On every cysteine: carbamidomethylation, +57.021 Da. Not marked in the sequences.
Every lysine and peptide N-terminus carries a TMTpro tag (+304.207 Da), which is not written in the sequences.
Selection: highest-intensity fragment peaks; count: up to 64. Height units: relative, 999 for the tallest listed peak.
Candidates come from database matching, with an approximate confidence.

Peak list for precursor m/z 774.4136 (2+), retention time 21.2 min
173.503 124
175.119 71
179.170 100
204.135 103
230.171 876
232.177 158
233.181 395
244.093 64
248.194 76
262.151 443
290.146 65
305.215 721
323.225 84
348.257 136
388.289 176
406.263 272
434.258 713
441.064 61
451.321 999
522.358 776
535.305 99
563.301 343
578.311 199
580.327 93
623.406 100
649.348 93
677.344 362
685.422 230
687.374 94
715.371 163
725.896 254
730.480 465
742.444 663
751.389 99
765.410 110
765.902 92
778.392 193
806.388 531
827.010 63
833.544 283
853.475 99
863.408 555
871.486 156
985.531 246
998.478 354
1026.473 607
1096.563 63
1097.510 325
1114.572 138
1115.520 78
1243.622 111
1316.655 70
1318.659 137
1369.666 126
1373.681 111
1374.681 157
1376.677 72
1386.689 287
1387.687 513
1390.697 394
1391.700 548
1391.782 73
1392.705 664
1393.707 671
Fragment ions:
ion	m/z
y1 +K	451.321
y2 +A	522.358
y3 +Y	685.422
y4 +G	742.444
y5 +E	871.486
y6 +N	985.531
y7 +E	1114.572
b1 +E	434.258
b2 +E	563.301
b3 +N	677.344
b4 +E	806.388
b5 +G	863.408
b6 +Y	1026.473
b7 +A	1097.510
y5-H2O	853.475
y7-H2O	1096.563
a1	406.263
a2	535.305
a3	649.348
a4	778.392
a6	998.478
p-H2O 2+	765.410
p-NH3 2+	765.902
int EN	244.093
intact tag	305.215
Best match: EENEGYAK
Reliability: 99%
Modifications: only the fixed ones
Molecular formula: C55[13C]14H108N12[15N]4O23
Matched intensity: 50%
Cleavages seen: 7 of 7
Measured neutral mass: 1546.813 Da
Residues whose order the peaks leave open: none

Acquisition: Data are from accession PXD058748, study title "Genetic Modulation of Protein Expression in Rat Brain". Derived from Rattus norvegicus. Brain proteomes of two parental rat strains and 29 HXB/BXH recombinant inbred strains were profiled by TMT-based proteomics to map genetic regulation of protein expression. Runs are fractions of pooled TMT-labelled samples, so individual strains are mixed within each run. Experimental condition: material: whole brain. The proteins were cleaved with trypsin. The mass spectrometer used was Orbitrap Fusion, with HCD as the fragmentation method.